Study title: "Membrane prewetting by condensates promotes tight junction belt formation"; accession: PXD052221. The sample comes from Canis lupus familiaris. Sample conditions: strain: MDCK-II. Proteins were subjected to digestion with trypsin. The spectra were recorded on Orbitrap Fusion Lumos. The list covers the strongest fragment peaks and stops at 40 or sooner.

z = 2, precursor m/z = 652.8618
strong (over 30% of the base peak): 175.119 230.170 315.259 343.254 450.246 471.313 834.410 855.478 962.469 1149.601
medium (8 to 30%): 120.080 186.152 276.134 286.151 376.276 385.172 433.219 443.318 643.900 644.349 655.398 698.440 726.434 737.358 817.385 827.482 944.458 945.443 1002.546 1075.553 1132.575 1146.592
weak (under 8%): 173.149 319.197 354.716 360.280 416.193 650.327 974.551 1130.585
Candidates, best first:
  [+229.1629]-LQPSAEFQR (prob. 0.99)
Modified residues: a TMT 6/10/11-plex tag on the N-terminus
Elemental formula: C55[13C]4H94N15[15N]O17
Matched intensity: 79%
Cleavages seen: 8 of 8
Source protein: 2'-5'-oligoadenylate synthase 3 (OAS3, A0A8C0PKB3)
Protein positions: 72-80
Observed mass: 1303.709 Da
Peak assignments: 120.080 (imm. F) | 175.119 (y(1)) | 230.170 (cleaved tag) | 276.134 (int(FQ)) | 286.151 (y(2)-NH3) | 315.259 (a(1)) | 343.254 (b(1)) | 385.172 (int(PSAE)) | 433.219 (y(3)-NH3) | 443.318 (a(2)) | 450.246 (y(3)) | 471.313 (b(2)) | 644.349 (precursor-NH3++) | 650.327 (y(5)) | 655.398 (b(4)) | 698.440 (a(5)) | 726.434 (b(5)) | 737.358 (y(6)) | 817.385 (y(7)-NH3) | 827.482 (a(6)) | 834.410 (y(7)) | 855.478 (b(6)) | 944.458 (y(8)-H2O) | 945.443 (y(8)-NH3) | 962.469 (y(8)) | 974.551 (a(7)) | 1002.546 (b(7))